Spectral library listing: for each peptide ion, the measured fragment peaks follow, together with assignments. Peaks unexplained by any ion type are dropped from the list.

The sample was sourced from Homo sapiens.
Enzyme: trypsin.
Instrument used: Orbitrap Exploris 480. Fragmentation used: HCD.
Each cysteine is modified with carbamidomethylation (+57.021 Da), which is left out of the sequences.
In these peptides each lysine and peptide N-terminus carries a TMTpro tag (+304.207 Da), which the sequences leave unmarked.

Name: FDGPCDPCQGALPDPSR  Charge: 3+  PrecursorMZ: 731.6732
(112.087 3) = Imm-R-NH3
(120.081 3) = Imm-F
(158.092 3) = y1-NH3
(167.081 4) = int(PS-H2O)
(175.119 20) = y1
(185.092 7) = int(PS)
(186.087 3) = int(QG)
(213.087 6) = int(DP)
(230.096 12) = int(PC-CO)
(245.124 3) = y2-NH3
(257.125 3) = int(QGA)
(258.091 15) = int(PC)
(286.146 3) = y5^2+
(289.097 4) = int(CQ)
(305.214 12) = cleaved tag
(341.194 5) = y3-H2O
(342.177 10) = y3-NH3
(359.204 100) = y3
(373.118 6) = int(PCD)
(386.149 8) = int(PCQ)
(424.288 5) = a1
(443.171 4) = int(PCQG)
(452.283 12) = b1
(554.257 4) = y5-NH3
(567.310 24) = b2
(571.284 25) = y5
(606.321 5) = b3-H2O
(624.331 36) = b3
(684.367 9) = y6
(755.405 6) = y7
(812.427 22) = y8
(853.419 4) = a5
(881.415 6) = b5
(923.459 6) = y9-NH3
(940.484 8) = y9
(978.431 3) = b6-H2O
(996.442 33) = b6
(1100.517 5) = y10
(1197.568 7) = y11
How sure: 0.99